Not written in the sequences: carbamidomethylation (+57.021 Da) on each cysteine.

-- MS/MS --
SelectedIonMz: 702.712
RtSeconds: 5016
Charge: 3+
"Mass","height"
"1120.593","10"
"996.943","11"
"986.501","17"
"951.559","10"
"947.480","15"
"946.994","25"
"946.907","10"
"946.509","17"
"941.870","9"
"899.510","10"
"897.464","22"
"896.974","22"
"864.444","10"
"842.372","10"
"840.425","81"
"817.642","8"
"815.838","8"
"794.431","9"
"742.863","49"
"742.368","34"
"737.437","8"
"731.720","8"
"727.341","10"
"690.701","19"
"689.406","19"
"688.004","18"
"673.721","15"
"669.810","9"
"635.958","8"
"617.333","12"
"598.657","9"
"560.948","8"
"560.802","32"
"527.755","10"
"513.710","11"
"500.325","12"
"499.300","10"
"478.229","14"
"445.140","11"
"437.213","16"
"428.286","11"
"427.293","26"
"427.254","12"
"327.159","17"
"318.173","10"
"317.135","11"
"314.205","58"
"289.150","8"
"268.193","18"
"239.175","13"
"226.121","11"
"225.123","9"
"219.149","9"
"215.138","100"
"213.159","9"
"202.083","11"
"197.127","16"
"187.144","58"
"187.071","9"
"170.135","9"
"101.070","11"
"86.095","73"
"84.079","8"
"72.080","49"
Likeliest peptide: VAQWM[Oxidation]LQIPGATGYIGSIGK
Probability correct: 35%
Peak assignments: 86.10 [immonium L/I] | 72.08 [immonium V] | 560.80 [y12²⁺] | 986.50 [b8] | 101.07 [immonium Q] | 1120.59 [y12] | 794.43 [y8]

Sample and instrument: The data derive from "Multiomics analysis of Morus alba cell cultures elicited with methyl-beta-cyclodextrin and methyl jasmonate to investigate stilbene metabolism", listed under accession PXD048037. The sample originates from Morus alba. Conditions of this sample: material: suspension culture cells; extract: total protein, phenol extraction, tryptic digest. Protease for the digest: trypsin. Recorded with CID fragmentation (instrument: 6550 iFunnel Q-TOF LC/MS).